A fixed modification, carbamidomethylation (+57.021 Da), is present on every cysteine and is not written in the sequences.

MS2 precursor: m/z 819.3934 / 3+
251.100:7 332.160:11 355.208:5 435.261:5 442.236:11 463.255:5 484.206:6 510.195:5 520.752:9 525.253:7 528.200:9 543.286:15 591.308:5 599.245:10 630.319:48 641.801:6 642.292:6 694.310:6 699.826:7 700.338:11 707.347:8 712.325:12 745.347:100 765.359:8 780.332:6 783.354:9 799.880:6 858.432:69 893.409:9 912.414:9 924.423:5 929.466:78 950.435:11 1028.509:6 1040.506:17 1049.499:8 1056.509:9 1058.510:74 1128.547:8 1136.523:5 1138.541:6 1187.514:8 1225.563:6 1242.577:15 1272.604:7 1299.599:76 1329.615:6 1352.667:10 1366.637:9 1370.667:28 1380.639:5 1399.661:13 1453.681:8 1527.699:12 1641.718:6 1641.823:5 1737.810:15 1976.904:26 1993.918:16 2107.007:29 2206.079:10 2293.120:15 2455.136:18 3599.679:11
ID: YSVLQQHAEADGVEALDSTSHAK
Confidence in the match: confident, 99%
PTMs: none; Theoretical neutral mass: 2455.1615 Da; Matched intensity: 73%; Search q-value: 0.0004; Organism: Mus musculus; Order taken from the database: H7-A8, H21-K23
Explained peaks: y3 (355.208), y4 (442.236), y5 (543.286), y6 (630.319), y7 (745.347), y8 (858.432), y9 (929.466), y10 (1058.510), y13 (1329.615), y15(2+) (765.359), y17 (1737.810), y19 (1993.918), y20 (2107.007), y21 (2206.079), y22 (2293.120), b2 (251.100), b4 (463.255), b5 (591.308), b9 (1056.509), b11 (1242.577), b12 (1299.599), b13(2+) (699.826), b14 (1527.699), b15(2+) (799.880), y10-H2O (1040.506), y10-H2O(2+) (520.752), y18-H2O(2+) (924.423), y19-NH3 (1976.904), y22-NH3(2+) (1138.541), b3-H2O (332.160), b11-NH3 (1225.563), b13-H2O (1380.639), a4 (435.261), a9 (1028.509)

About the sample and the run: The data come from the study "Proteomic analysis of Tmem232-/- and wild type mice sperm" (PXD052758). The sample was sourced from Mus musculus. Experimental condition: material: sperm from caudal epididymis; time: 8 weeks old; multiplexed genotypes: Tmem232 knockout and wild type. Enzyme used for proteolysis: trypsin. Measured on timsTOF Pro. Fragment m/z values are singly charged equivalents where a charge could be assigned, and as recorded otherwise.